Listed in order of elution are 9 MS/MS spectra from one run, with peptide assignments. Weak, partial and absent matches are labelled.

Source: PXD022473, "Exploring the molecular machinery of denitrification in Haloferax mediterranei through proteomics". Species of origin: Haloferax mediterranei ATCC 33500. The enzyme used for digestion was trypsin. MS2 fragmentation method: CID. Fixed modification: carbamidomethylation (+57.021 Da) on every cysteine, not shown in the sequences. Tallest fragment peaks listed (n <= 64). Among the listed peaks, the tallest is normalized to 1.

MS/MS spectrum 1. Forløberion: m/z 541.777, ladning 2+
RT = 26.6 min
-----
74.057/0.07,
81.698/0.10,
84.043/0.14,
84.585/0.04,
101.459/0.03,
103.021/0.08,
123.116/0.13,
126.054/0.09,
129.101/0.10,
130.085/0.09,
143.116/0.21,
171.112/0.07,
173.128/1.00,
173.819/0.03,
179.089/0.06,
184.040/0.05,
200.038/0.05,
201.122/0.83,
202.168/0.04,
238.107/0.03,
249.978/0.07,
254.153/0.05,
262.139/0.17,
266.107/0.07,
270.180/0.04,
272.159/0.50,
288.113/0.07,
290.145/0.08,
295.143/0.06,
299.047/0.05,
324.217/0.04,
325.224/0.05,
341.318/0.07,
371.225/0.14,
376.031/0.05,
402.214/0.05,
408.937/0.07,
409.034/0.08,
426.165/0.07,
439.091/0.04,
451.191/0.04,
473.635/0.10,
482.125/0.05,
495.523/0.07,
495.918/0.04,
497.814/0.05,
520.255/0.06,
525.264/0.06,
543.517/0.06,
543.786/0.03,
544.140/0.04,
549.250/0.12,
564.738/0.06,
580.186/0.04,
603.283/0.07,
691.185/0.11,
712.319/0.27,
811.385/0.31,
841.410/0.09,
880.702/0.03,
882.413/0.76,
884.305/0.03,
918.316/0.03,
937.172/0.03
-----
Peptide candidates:
1. TVAVYSEADK (90%)
Identified fragments:
-----
74.057/0.07 "unknown",
81.698/0.10 "unknown",
84.043/0.14 "immonium E-H2O",
84.585/0.04 "unknown",
101.459/0.03 "unknown",
103.021/0.08 "unknown",
123.116/0.13 "unknown",
126.054/0.09 "unknown",
129.101/0.10 "y1-H2O",
130.085/0.09 "y1-NH3",
143.116/0.21 "int VA-CO",
171.112/0.07 "int VA",
173.128/1.00 "a2",
173.819/0.03 "unknown",
179.089/0.06 "unknown",
184.040/0.05 "unknown",
200.038/0.05 "unknown",
201.122/0.83 "b2",
202.168/0.04 "unknown",
238.107/0.03 "unknown",
249.978/0.07 "unknown",
254.153/0.05 "b3-H2O",
262.139/0.17 "y2",
266.107/0.07 "unknown",
270.180/0.04 "int VAV",
272.159/0.50 "b3",
288.113/0.07 "unknown",
290.145/0.08 "unknown",
295.143/0.06 "unknown",
299.047/0.05 "unknown",
324.217/0.04 "unknown",
325.224/0.05 "unknown",
341.318/0.07 "unknown",
371.225/0.14 "b4",
376.031/0.05 "unknown",
402.214/0.05 "unknown",
408.937/0.07 "unknown",
409.034/0.08 "unknown",
426.165/0.07 "unknown",
439.091/0.04 "unknown",
451.191/0.04 "unknown",
473.635/0.10 "unknown",
482.125/0.05 "unknown",
495.523/0.07 "unknown",
495.918/0.04 "unknown",
497.814/0.05 "unknown",
520.255/0.06 "unknown",
525.264/0.06 "unknown",
543.517/0.06 "unknown",
543.786/0.03 "unknown",
544.140/0.04 "unknown",
549.250/0.12 "y5",
564.738/0.06 "unknown",
580.186/0.04 "unknown",
603.283/0.07 "unknown",
691.185/0.11 "unknown",
712.319/0.27 "y6",
811.385/0.31 "y7",
841.410/0.09 "unknown",
880.702/0.03 "unknown",
882.413/0.76 "y8",
884.305/0.03 "unknown",
918.316/0.03 "unknown",
937.172/0.03 "unknown"
-----

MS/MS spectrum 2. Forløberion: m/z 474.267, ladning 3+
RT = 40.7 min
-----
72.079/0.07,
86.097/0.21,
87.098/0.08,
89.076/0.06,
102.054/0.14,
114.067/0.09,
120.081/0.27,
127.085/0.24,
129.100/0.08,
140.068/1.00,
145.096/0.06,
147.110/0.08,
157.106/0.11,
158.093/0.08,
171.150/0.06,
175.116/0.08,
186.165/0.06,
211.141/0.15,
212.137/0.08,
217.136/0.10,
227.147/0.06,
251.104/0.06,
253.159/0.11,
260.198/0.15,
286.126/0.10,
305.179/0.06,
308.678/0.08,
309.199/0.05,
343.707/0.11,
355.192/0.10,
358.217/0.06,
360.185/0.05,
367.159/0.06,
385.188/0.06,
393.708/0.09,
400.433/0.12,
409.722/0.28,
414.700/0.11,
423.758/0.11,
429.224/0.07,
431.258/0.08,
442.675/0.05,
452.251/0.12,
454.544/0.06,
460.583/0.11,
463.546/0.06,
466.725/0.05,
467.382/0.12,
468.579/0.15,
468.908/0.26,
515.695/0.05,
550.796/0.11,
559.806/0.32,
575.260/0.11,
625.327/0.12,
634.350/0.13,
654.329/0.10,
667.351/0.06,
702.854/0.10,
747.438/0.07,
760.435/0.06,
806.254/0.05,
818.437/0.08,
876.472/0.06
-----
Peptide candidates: none found

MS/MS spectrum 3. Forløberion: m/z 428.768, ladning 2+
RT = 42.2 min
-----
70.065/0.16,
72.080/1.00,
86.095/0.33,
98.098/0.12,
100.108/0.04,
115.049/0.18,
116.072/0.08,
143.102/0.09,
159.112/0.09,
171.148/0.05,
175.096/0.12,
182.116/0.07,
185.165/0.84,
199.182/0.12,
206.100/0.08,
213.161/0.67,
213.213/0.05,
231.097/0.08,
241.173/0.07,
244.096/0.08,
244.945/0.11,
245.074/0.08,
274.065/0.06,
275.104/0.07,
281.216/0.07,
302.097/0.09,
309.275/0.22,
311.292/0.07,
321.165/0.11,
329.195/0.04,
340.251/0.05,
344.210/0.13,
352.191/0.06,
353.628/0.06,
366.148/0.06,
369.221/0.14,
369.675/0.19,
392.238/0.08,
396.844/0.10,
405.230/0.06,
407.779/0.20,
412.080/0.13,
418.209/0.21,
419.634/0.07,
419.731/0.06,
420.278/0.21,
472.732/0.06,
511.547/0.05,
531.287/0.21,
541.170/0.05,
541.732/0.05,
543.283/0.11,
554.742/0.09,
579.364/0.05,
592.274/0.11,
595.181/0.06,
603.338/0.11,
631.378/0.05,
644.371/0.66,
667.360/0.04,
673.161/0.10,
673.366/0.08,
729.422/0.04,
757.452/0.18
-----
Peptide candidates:
1. VIILNER (60%)
Identified fragments:
-----
70.065/0.16 "unknown",
72.080/1.00 "immonium V",
86.095/0.33 "immonium L/I",
98.098/0.12 "unknown",
100.108/0.04 "unknown",
115.049/0.18 "unknown",
116.072/0.08 "unknown",
143.102/0.09 "unknown",
159.112/0.09 "unknown",
171.148/0.05 "unknown",
175.096/0.12 "unknown",
182.116/0.07 "unknown",
185.165/0.84 "a2",
199.182/0.12 "unknown",
206.100/0.08 "unknown",
213.161/0.67 "b2",
213.213/0.05 "unknown",
231.097/0.08 "unknown",
241.173/0.07 "unknown",
244.096/0.08 "unknown",
244.945/0.11 "unknown",
245.074/0.08 "unknown",
274.065/0.06 "unknown",
275.104/0.07 "unknown",
281.216/0.07 "unknown",
302.097/0.09 "unknown",
309.275/0.22 "unknown",
311.292/0.07 "unknown",
321.165/0.11 "unknown",
329.195/0.04 "unknown",
340.251/0.05 "unknown",
344.210/0.13 "unknown",
352.191/0.06 "unknown",
353.628/0.06 "unknown",
366.148/0.06 "unknown",
369.221/0.14 "unknown",
369.675/0.19 "unknown",
392.238/0.08 "unknown",
396.844/0.10 "unknown",
405.230/0.06 "unknown",
407.779/0.20 "unknown",
412.080/0.13 "unknown",
418.209/0.21 "y3",
419.634/0.07 "unknown",
419.731/0.06 "unknown",
420.278/0.21 "unknown",
472.732/0.06 "unknown",
511.547/0.05 "unknown",
531.287/0.21 "y4",
541.170/0.05 "unknown",
541.732/0.05 "unknown",
543.283/0.11 "unknown",
554.742/0.09 "unknown",
579.364/0.05 "unknown",
592.274/0.11 "unknown",
595.181/0.06 "unknown",
603.338/0.11 "unknown",
631.378/0.05 "unknown",
644.371/0.66 "y5",
667.360/0.04 "unknown",
673.161/0.10 "unknown",
673.366/0.08 "unknown",
729.422/0.04 "unknown",
757.452/0.18 "y6"
-----

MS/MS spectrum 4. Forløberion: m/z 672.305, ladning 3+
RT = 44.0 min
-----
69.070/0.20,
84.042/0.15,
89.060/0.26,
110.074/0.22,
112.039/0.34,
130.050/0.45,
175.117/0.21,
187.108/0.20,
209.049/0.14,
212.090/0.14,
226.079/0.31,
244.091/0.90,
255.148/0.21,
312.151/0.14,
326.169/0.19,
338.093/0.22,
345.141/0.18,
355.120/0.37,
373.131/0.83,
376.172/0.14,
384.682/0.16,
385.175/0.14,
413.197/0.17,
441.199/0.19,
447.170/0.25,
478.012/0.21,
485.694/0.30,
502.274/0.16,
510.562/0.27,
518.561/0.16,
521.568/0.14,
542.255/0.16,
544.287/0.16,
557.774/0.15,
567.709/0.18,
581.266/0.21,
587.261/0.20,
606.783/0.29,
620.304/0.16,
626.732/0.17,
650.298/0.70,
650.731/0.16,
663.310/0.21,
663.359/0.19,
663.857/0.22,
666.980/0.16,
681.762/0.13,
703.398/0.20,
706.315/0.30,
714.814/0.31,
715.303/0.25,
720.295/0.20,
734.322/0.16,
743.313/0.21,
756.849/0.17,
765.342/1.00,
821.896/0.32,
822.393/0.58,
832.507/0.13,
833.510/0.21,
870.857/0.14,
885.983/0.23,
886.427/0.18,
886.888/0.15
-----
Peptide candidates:
1. [+42.0106]-SNEITESEIDSHEAQAGR (99%)
Identified fragments:
-----
69.070/0.20 "unknown",
84.042/0.15 "unknown",
89.060/0.26 "unknown",
110.074/0.22 "immonium H",
112.039/0.34 "unknown",
130.050/0.45 "b1",
175.117/0.21 "y1",
187.108/0.20 "unknown",
209.049/0.14 "unknown",
212.090/0.14 "unknown",
226.079/0.31 "b2-H2O",
244.091/0.90 "b2",
255.148/0.21 "unknown",
312.151/0.14 "unknown",
326.169/0.19 "unknown",
338.093/0.22 "unknown",
345.141/0.18 "a3",
355.120/0.37 "b3-H2O",
373.131/0.83 "b3",
376.172/0.14 "y7-NH3^2+",
384.682/0.16 "unknown",
385.175/0.14 "unknown",
413.197/0.17 "unknown",
441.199/0.19 "unknown",
447.170/0.25 "int TESE",
478.012/0.21 "unknown",
485.694/0.30 "unknown",
502.274/0.16 "y5",
510.562/0.27 "unknown",
518.561/0.16 "unknown",
521.568/0.14 "unknown",
542.255/0.16 "y10^2+",
544.287/0.16 "unknown",
557.774/0.15 "unknown",
567.709/0.18 "unknown",
581.266/0.21 "unknown",
587.261/0.20 "b5",
606.783/0.29 "y11^2+",
620.304/0.16 "unknown",
626.732/0.17 "unknown",
650.298/0.70 "y12^2+",
650.731/0.16 "unknown",
663.310/0.21 "unknown",
663.359/0.19 "unknown",
663.857/0.22 "unknown",
666.980/0.16 "unknown",
681.762/0.13 "unknown",
703.398/0.20 "unknown",
706.315/0.30 "y13-NH3^2+",
714.814/0.31 "y13^2+",
715.303/0.25 "unknown",
720.295/0.20 "unknown",
734.322/0.16 "unknown",
743.313/0.21 "unknown",
756.849/0.17 "unknown",
765.342/1.00 "y14^2+",
821.896/0.32 "y15^2+",
822.393/0.58 "y15^2+ iso1",
832.507/0.13 "unknown",
833.510/0.21 "unknown",
870.857/0.14 "unknown",
885.983/0.23 "unknown",
886.427/0.18 "unknown",
886.888/0.15 "unknown"
-----

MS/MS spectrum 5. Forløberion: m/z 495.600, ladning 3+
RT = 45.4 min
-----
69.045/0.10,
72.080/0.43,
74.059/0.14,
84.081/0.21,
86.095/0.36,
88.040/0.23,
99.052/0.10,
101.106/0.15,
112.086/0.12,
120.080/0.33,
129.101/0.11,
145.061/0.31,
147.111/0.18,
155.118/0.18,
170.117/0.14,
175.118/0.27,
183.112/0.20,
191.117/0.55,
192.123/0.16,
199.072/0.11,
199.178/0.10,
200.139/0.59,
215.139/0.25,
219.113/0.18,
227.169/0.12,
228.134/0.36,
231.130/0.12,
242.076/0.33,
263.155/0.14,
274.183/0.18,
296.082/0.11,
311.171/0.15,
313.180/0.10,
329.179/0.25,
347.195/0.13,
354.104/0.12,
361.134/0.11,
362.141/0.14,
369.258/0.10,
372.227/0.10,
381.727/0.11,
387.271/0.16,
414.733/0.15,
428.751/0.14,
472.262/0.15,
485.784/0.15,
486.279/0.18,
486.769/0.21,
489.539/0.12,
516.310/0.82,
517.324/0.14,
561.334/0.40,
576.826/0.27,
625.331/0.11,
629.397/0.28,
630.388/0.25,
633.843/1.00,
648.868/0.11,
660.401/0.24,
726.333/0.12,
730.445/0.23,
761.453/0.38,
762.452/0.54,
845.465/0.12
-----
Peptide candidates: no peptide assigned
Some peaks fit a peptide that may have been co-isolated: GSDTLELVR, 2+, precursor 495.27. Ions: 145.06 [b2], 175.12 [y1], 361.13 [b4], 387.27 [y3], 516.31 [y4], 629.40 [y5], 730.45 [y6]

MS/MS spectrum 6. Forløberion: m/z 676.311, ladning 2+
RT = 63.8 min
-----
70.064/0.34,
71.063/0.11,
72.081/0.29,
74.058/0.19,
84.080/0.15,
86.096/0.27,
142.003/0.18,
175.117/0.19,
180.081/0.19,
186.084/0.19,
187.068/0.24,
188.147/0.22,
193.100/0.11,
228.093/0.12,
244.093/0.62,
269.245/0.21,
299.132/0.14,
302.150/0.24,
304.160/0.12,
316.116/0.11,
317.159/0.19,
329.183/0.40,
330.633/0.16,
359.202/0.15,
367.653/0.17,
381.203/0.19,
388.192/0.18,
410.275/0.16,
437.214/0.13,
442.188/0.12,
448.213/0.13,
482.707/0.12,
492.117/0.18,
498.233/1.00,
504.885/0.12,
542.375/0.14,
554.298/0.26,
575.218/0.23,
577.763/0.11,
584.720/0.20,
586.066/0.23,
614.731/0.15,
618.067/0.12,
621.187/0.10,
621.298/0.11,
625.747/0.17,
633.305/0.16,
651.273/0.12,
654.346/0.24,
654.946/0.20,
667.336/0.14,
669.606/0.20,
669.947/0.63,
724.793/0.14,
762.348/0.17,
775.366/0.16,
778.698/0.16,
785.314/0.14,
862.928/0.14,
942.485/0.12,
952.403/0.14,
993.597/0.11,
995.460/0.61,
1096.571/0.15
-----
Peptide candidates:
1. DAGIPNYFDPSR (60%)
Identified fragments:
-----
70.064/0.34 "immonium P",
71.063/0.11 "unknown",
72.081/0.29 "unknown",
74.058/0.19 "unknown",
84.080/0.15 "unknown",
86.096/0.27 "immonium L/I",
142.003/0.18 "unknown",
175.117/0.19 "y1",
180.081/0.19 "unknown",
186.084/0.19 "unknown",
187.068/0.24 "b2",
188.147/0.22 "unknown",
193.100/0.11 "unknown",
228.093/0.12 "unknown",
244.093/0.62 "b3",
269.245/0.21 "unknown",
299.132/0.14 "unknown",
302.150/0.24 "unknown",
304.160/0.12 "unknown",
316.116/0.11 "unknown",
317.159/0.19 "unknown",
329.183/0.40 "unknown",
330.633/0.16 "unknown",
359.202/0.15 "y3",
367.653/0.17 "unknown",
381.203/0.19 "unknown",
388.192/0.18 "unknown",
410.275/0.16 "unknown",
437.214/0.13 "unknown",
442.188/0.12 "unknown",
448.213/0.13 "unknown",
482.707/0.12 "unknown",
492.117/0.18 "unknown",
498.233/1.00 "y8^2+",
504.885/0.12 "unknown",
542.375/0.14 "unknown",
554.298/0.26 "unknown",
575.218/0.23 "unknown",
577.763/0.11 "unknown",
584.720/0.20 "unknown",
586.066/0.23 "unknown",
614.731/0.15 "unknown",
618.067/0.12 "unknown",
621.187/0.10 "unknown",
621.298/0.11 "y5",
625.747/0.17 "unknown",
633.305/0.16 "unknown",
651.273/0.12 "unknown",
654.346/0.24 "unknown",
654.946/0.20 "unknown",
667.336/0.14 "unknown",
669.606/0.20 "unknown",
669.947/0.63 "unknown",
724.793/0.14 "unknown",
762.348/0.17 "unknown",
775.366/0.16 "unknown",
778.698/0.16 "unknown",
785.314/0.14 "unknown",
862.928/0.14 "unknown",
942.485/0.12 "unknown",
952.403/0.14 "unknown",
993.597/0.11 "unknown",
995.460/0.61 "y8",
1096.571/0.15 "unknown"
-----

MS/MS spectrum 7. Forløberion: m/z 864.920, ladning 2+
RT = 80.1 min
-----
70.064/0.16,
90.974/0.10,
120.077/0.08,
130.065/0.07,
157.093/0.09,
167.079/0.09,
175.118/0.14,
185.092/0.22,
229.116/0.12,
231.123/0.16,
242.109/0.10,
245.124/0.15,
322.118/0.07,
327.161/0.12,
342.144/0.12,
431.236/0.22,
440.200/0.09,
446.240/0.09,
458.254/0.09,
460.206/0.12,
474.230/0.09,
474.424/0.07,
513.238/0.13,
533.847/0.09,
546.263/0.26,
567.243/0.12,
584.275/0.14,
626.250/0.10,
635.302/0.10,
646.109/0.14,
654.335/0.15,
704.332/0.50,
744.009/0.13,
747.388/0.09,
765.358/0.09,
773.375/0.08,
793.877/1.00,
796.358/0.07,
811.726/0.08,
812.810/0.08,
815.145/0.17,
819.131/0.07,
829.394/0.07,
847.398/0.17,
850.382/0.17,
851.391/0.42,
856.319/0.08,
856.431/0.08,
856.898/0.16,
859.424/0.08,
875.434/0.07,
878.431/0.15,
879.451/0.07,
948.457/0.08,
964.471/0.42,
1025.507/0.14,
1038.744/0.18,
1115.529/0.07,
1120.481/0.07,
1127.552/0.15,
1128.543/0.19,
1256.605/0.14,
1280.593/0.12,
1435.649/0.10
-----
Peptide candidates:
1. AAPSFQYLFGTDGQAR (99%)
Identified fragments:
-----
70.064/0.16 "immonium P",
90.974/0.10 "unknown",
120.077/0.08 "immonium F",
130.065/0.07 "unknown",
157.093/0.09 "unknown",
167.079/0.09 "int PS-H2O",
175.118/0.14 "y1",
185.092/0.22 "int PS",
229.116/0.12 "unknown",
231.123/0.16 "unknown",
242.109/0.10 "unknown",
245.124/0.15 "unknown",
322.118/0.07 "unknown",
327.161/0.12 "b4",
342.144/0.12 "unknown",
431.236/0.22 "y4",
440.200/0.09 "unknown",
446.240/0.09 "unknown",
458.254/0.09 "unknown",
460.206/0.12 "unknown",
474.230/0.09 "b5",
474.424/0.07 "unknown",
513.238/0.13 "unknown",
533.847/0.09 "unknown",
546.263/0.26 "y5",
567.243/0.12 "unknown",
584.275/0.14 "b6-H2O",
626.250/0.10 "unknown",
635.302/0.10 "unknown",
646.109/0.14 "unknown",
654.335/0.15 "unknown",
704.332/0.50 "y7",
744.009/0.13 "unknown",
747.388/0.09 "unknown",
765.358/0.09 "b7",
773.375/0.08 "unknown",
793.877/1.00 "y14^2+",
796.358/0.07 "unknown",
811.726/0.08 "unknown",
812.810/0.08 "unknown",
815.145/0.17 "unknown",
819.131/0.07 "unknown",
829.394/0.07 "y15^2+",
847.398/0.17 "unknown",
850.382/0.17 "unknown",
851.391/0.42 "y8",
856.319/0.08 "unknown",
856.431/0.08 "unknown",
856.898/0.16 "unknown",
859.424/0.08 "unknown",
875.434/0.07 "unknown",
878.431/0.15 "b8",
879.451/0.07 "unknown",
948.457/0.08 "unknown",
964.471/0.42 "y9",
1025.507/0.14 "b9",
1038.744/0.18 "unknown",
1115.529/0.07 "unknown",
1120.481/0.07 "unknown",
1127.552/0.15 "y10",
1128.543/0.19 "unknown",
1256.605/0.14 "unknown",
1280.593/0.12 "b12-H2O",
1435.649/0.10 "unknown"
-----

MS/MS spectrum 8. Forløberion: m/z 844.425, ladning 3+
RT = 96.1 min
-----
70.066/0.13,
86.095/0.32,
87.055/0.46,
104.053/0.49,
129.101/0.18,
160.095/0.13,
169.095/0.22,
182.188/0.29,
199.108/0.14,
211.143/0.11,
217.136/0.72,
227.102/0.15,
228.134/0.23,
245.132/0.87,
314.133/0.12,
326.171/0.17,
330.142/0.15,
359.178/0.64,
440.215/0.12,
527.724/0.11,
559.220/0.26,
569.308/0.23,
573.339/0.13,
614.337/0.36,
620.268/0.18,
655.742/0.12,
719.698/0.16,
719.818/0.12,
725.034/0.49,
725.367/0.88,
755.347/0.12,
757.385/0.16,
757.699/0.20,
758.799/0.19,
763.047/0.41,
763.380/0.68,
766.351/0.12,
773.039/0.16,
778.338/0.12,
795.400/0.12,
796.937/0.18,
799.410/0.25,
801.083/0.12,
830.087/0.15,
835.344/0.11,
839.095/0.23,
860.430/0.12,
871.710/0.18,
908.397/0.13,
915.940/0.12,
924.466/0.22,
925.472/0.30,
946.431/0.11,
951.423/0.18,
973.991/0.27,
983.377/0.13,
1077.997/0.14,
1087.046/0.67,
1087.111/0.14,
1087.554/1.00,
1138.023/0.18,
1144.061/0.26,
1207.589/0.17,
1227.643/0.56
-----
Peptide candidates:
1. MLNPEVQESYLPAFLTEHSGLR (90%)
Identified fragments:
-----
70.066/0.13 "immonium P",
86.095/0.32 "immonium L/I",
87.055/0.46 "immonium N",
104.053/0.49 "immonium M",
129.101/0.18 "unknown",
160.095/0.13 "unknown",
169.095/0.22 "unknown",
182.188/0.29 "unknown",
199.108/0.14 "unknown",
211.143/0.11 "unknown",
217.136/0.72 "a2",
227.102/0.15 "unknown",
228.134/0.23 "unknown",
245.132/0.87 "b2",
314.133/0.12 "unknown",
326.171/0.17 "int PEV",
330.142/0.15 "unknown",
359.178/0.64 "b3",
440.215/0.12 "int NPEV",
527.724/0.11 "unknown",
559.220/0.26 "unknown",
569.308/0.23 "y5",
573.339/0.13 "unknown",
614.337/0.36 "y11^2+",
620.268/0.18 "unknown",
655.742/0.12 "unknown",
719.698/0.16 "unknown",
719.818/0.12 "unknown",
725.034/0.49 "y19^3+",
725.367/0.88 "y19^3+ iso1",
755.347/0.12 "unknown",
757.385/0.16 "unknown",
757.699/0.20 "unknown",
758.799/0.19 "unknown",
763.047/0.41 "y20^3+",
763.380/0.68 "y20^3+ iso1",
766.351/0.12 "unknown",
773.039/0.16 "unknown",
778.338/0.12 "unknown",
795.400/0.12 "unknown",
796.937/0.18 "unknown",
799.410/0.25 "y7",
801.083/0.12 "unknown",
830.087/0.15 "unknown",
835.344/0.11 "unknown",
839.095/0.23 "unknown",
860.430/0.12 "y15^2+",
871.710/0.18 "unknown",
908.397/0.13 "unknown",
915.940/0.12 "y16-NH3^2+",
924.466/0.22 "y16^2+",
925.472/0.30 "unknown",
946.431/0.11 "unknown",
951.423/0.18 "unknown",
973.991/0.27 "y17^2+",
983.377/0.13 "unknown",
1077.997/0.14 "unknown",
1087.046/0.67 "y19^2+",
1087.111/0.14 "unknown",
1087.554/1.00 "y19^2+ iso1",
1138.023/0.18 "unknown",
1144.061/0.26 "y20^2+",
1207.589/0.17 "unknown",
1227.643/0.56 "y11"
-----

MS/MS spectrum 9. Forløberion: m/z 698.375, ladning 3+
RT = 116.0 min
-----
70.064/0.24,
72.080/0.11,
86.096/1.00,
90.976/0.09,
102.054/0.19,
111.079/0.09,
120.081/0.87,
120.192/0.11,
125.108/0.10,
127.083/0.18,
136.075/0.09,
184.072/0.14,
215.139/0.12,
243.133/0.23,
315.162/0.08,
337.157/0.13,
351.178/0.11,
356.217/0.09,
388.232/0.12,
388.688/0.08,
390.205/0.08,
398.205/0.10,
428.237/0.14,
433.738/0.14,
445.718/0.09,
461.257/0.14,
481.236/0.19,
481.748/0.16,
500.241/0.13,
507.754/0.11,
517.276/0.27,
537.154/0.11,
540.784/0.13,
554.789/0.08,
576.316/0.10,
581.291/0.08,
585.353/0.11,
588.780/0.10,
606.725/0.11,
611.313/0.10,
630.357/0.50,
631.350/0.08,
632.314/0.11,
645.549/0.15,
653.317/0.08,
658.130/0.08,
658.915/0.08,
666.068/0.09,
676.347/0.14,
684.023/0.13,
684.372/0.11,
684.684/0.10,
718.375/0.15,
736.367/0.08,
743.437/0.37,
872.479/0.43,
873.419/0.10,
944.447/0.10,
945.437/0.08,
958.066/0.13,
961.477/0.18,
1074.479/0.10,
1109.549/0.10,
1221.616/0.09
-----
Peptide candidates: no peptide assigned